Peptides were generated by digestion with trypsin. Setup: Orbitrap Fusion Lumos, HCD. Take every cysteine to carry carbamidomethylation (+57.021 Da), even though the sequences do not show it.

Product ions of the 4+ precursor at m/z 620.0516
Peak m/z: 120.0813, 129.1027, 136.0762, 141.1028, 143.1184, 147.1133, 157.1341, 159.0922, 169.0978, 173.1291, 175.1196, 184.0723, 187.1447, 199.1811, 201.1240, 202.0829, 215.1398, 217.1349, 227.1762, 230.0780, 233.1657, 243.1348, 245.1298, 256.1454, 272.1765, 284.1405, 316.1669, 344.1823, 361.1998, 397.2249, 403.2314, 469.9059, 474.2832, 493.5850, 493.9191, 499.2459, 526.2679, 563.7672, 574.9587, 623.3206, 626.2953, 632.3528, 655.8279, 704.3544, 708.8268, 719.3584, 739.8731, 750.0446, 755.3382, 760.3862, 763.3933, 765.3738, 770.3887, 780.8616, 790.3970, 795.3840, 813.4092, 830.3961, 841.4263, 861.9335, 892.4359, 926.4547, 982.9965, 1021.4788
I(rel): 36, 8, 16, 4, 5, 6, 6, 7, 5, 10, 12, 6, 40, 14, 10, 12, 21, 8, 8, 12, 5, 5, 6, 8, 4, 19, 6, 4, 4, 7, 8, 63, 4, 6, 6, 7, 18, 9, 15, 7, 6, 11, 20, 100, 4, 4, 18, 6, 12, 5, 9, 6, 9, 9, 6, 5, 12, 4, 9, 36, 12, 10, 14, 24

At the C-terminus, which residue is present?
Residue: arginine (R).

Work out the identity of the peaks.
- 175.1196: y1 +R
- 403.2314: y3 +VE
- 499.2459: y8(2+)
- 563.7672: y9(2+) +E
- 655.8279: y11(2+) +AI
- 704.3544: y12(2+) +P
- 469.9059: y12(3+)
- 739.8731: y13(2+) +A
- 493.5850: y13(3+)
- 813.4092: y14(2+) +F
- 861.9335: y15(2+) +P
- 574.9587: y15(3+)
- 926.4547: y16(2+) +E
- 982.9965: y17(2+) +L
- 750.0446: y19(3+) +PW
- 230.0780: b2 +ND
- 626.2953: b5 +PWL
- 755.3382: b6 +E
- 202.0829: a2
- 141.1028: int. AP-CO
- 169.0978: int. AP
- 215.1398: int. LE-CO
- 217.1349: int. PF-CO
- 243.1348: int. LE
- 245.1298: int. PF
- 256.1454: int. PW-CO
- 284.1405: int. PW
- 316.1669: int. PFA
- 397.2249: int. PWL
- 526.2679: int. PWLE
- 623.3206: int. PWLEP
- 770.3887: int. PWLEPF
- 120.0813: imm F
- 159.0922: imm W
- 493.9191: y13(3+) 13C

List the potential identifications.
NDPWLEPFAPAIEGRHEDVER
How sure: near certain